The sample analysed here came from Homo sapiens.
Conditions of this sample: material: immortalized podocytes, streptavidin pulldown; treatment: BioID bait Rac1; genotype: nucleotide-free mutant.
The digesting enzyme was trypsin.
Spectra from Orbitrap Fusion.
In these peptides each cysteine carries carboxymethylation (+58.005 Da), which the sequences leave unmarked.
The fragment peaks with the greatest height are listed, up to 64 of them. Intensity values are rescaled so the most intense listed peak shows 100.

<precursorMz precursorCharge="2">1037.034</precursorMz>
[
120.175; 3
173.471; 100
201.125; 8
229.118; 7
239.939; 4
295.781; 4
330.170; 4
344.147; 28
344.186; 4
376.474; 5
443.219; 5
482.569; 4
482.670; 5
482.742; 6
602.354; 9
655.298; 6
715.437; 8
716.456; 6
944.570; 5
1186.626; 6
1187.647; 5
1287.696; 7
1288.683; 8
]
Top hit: DLDVTELTNEDLLDQLVK (prob. 0.90)
Molecular formula: C89H149N21O35
Backbone bonds with an ion: 7 of 17
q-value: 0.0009
Protein match: Lamina-associated polypeptide 2, isoform alpha (TMPO, P42166)
Residues: 109-126
Neutral mass: 2072.053 Da
Residues whose order the peaks leave open: D1-L2, T5-L7, N9-L12, D14-K18
Annotated peaks: [(201.13, "a2"), (229.12, "b2"), (330.17, "int(VTE)"), (344.15, "b3"), (344.19, "int(TEL)"), (443.22, "b4"), (602.35, "y5"), (655.30, "b6-H2O"), (715.44, "y6"), (1186.63, "y10"), (1287.70, "y11")]